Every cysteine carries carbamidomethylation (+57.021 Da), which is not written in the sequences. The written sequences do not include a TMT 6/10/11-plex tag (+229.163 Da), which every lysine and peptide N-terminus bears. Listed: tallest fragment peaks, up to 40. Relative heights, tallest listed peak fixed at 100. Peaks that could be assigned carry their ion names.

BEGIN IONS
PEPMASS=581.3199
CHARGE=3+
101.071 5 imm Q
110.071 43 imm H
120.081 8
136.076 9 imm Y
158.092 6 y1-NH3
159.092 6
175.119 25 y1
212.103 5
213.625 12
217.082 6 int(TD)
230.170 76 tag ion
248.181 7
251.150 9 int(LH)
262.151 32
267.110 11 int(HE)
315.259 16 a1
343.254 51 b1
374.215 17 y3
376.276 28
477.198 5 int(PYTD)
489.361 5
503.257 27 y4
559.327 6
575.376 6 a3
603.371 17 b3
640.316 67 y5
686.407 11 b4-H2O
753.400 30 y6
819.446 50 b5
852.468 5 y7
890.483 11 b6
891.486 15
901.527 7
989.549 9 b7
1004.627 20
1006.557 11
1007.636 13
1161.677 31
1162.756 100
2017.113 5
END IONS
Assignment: LPYTDAVLHEAQR
Estimated probability: 99%
Competing matches: nothing close
Calculated monoisotopic mass: 1740.9362 Da; Matched intensity: 62%; Cleavages seen: 9 of 12; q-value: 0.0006; Organism: Homo sapiens; Observed mass: 1740.938 Da; Order not fixed by the main ion series: P2-Y3, T4-D5, A11-Q12

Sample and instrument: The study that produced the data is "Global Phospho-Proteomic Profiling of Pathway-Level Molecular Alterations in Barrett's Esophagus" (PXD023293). Organism of origin: Homo sapiens. Experimental condition: material: esophageal biopsy; multiplexed: Barrett's esophagus, paired adjacent normal and non-Barrett's control biopsies. The proteins had been digested by trypsin. MS instrument: Q Exactive HF-X. Where isotope peaks gave a fragment's charge, it was converted to its singly charged m/z.